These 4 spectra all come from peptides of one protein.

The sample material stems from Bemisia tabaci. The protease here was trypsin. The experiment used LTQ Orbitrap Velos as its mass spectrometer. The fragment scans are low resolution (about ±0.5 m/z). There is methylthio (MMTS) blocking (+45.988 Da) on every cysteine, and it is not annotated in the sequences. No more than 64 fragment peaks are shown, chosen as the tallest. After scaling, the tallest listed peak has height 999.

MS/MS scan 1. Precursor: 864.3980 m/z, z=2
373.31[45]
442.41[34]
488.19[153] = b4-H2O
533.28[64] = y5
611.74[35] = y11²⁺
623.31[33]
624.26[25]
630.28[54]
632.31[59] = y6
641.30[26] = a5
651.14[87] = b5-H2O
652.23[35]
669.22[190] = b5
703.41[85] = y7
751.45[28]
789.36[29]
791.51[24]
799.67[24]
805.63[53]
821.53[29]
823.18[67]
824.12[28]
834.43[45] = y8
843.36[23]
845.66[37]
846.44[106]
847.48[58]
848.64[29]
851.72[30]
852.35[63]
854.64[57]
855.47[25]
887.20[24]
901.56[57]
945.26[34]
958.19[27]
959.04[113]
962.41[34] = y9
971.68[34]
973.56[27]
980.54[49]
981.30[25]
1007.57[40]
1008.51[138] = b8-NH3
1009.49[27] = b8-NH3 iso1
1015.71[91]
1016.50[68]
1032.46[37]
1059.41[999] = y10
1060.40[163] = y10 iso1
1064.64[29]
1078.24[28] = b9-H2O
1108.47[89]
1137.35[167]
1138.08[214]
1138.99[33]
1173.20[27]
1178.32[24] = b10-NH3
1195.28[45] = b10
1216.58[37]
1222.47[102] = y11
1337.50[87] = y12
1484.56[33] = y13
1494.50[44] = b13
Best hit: ENFDYPQMAVEAVSK
Confidence: confident, 99%

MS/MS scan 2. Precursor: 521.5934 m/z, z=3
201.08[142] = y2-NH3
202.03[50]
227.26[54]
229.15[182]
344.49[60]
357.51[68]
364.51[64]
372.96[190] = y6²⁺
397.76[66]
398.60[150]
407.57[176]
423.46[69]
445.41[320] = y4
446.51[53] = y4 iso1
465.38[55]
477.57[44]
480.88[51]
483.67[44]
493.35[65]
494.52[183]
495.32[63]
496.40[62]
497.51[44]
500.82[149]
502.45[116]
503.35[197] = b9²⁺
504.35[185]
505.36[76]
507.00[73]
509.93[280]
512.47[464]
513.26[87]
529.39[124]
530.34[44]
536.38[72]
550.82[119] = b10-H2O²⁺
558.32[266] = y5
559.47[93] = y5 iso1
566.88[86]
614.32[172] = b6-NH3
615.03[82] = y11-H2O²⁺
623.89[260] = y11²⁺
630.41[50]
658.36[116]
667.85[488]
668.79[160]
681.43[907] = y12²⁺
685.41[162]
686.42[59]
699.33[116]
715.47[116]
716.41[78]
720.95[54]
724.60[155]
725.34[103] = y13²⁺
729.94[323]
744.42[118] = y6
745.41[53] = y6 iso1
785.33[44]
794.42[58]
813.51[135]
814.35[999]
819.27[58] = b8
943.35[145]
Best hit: NSDGKEGMWIINAK
Confidence: confident, 99%

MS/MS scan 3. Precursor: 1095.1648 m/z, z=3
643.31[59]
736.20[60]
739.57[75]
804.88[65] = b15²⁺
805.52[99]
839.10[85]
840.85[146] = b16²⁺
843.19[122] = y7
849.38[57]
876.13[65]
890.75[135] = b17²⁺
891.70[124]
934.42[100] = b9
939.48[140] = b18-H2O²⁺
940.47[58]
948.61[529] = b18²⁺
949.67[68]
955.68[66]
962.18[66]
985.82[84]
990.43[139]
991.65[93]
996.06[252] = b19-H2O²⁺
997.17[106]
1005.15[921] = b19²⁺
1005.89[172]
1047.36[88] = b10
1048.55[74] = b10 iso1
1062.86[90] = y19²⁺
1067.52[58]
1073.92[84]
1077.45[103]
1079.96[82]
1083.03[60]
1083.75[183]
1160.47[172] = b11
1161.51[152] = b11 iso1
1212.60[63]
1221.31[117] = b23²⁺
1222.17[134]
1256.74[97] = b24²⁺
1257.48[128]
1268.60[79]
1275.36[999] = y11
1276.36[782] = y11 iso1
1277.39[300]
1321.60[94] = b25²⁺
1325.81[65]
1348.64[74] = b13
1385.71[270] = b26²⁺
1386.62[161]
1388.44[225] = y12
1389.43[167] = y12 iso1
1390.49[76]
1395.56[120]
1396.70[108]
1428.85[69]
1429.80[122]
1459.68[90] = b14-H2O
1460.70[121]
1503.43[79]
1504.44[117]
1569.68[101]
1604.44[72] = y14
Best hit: HGLQAQAVEIIGMEMATDLPSTFAEESCMK
Confidence: confident, 99%

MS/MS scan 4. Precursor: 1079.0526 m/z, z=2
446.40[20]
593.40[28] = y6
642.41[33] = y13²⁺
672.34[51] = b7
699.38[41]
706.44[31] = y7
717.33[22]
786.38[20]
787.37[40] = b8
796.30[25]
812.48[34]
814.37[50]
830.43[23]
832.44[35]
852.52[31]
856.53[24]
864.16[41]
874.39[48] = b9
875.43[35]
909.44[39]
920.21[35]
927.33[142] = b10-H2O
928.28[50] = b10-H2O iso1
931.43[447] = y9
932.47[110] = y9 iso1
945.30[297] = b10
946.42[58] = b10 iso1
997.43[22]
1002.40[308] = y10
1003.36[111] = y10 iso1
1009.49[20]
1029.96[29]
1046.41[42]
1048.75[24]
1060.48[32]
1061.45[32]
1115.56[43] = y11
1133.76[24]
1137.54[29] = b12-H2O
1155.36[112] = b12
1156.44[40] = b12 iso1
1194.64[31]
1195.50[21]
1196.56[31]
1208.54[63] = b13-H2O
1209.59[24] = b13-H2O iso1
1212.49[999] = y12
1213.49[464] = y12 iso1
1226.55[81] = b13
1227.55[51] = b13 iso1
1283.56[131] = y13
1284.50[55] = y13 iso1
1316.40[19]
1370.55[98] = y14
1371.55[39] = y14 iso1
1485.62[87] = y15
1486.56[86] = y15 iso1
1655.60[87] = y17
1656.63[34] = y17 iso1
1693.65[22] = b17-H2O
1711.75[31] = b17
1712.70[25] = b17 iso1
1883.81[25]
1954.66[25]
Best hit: MADIAGLDSAPIAPQLFGNAGK
Confidence: confident, 99%

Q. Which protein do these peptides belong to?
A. Sterol carrier protein 2 (BEMITA_LOCUS4304, A0A9P0F0X0).

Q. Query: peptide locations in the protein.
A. ENFDYPQMAVEAVSK (24-38), MADIAGLDSAPIAPQLFGNAGK (139-160), HGLQAQAVEIIGMEMATDLPSTFAEESCMK (237-266), NSDGKEGMWIINAK (455-468).

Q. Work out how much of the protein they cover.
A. Sequence coverage is 15% (81 of 542 residues).